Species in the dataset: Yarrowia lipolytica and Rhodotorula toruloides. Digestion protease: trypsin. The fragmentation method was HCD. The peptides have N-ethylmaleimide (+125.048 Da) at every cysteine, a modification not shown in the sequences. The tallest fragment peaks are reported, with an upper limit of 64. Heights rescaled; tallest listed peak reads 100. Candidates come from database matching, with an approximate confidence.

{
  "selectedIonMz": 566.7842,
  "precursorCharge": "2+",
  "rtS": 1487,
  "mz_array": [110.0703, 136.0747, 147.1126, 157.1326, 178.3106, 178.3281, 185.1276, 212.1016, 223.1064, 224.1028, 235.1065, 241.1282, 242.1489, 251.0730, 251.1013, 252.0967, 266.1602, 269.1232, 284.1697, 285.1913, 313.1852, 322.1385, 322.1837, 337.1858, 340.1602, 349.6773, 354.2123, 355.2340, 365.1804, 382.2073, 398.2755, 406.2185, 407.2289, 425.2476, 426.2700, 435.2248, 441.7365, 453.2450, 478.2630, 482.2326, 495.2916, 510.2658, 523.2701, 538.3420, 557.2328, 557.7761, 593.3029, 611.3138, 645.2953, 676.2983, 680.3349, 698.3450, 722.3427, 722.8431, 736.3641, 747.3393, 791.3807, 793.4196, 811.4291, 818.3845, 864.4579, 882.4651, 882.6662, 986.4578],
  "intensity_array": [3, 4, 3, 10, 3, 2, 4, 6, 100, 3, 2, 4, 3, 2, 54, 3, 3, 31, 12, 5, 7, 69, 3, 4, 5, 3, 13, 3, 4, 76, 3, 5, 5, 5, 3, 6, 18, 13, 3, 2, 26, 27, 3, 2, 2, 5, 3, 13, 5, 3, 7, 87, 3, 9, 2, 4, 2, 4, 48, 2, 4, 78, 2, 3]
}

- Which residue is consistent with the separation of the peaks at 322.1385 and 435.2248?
  Peak-to-peak difference 113.0863; matches leucine or isoleucine (L/I), residue mass 113.0841.

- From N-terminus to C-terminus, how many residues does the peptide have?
  It contains 10 residues.

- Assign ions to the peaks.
  y1 +K	147.1126
y2 +H	284.1697
y4 +PE	510.2658
y5 +T	611.3138
y6 +S	698.3450
y6^2	349.6773
y7 +I	811.4291
y7^2	406.2185
y8 +A	882.4651
y8^2	441.7365
y9^2 +Y	523.2701
b2 +SY	251.1013
b3 +A	322.1385
b4 +I	435.2248
b9	986.4578
y2-18	266.1602
y5-18	593.3029
y6-18	680.3349
y7-18	793.4196
y8-18	864.4579
a2	223.1064
a4	407.2289
precursor-18^2	557.7761
internal AI-28	157.1326
internal AI	185.1276
internal YA	235.1065
imm H	110.0703
imm Y	136.0747

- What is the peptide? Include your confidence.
  SYAISTPEHK
Certainty: 0.99

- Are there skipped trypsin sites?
  Count: 0.

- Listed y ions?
  y1, y2, y4, y5, y6, y7, y8 and y9.

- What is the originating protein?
  Probable acetate kinase (FGENESH: predicted gene_3.561, A0A0K3C947, Rhodotorula toruloides), residues 175 to 184.